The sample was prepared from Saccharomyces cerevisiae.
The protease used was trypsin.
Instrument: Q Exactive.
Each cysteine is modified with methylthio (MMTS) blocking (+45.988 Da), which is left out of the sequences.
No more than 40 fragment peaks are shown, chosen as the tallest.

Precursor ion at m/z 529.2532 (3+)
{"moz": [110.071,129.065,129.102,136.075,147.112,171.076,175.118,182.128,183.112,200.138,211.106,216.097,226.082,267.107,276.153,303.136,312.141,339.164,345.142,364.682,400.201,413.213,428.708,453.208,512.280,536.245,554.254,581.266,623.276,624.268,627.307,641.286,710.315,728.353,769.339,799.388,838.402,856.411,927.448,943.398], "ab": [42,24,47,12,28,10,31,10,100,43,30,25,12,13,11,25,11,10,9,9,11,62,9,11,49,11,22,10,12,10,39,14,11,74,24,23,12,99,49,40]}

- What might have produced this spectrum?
  - QVENTSAGATDVHEK (0.99)

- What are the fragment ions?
  110.071 → imm. H
129.065 → int AG
129.102 → y(1)-18
147.112 → y(1)
200.138 → a(2)
211.106 → b(2)-17
216.097 → int NT
267.107 → int HE
276.153 → y(2)
339.164 → b(3)-18
364.682 → y(6)^2+
400.201 → y(7)^2+
413.213 → y(3)
428.708 → y(8)^2+
453.208 → b(4)-18
512.280 → y(4)
554.254 → b(5)-18
627.307 → y(5)
641.286 → b(6)-18
728.353 → y(6)
769.339 → b(8)-18
799.388 → y(7)
838.402 → y(8)-18
856.411 → y(8)
927.448 → y(9)

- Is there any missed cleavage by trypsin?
  Zero.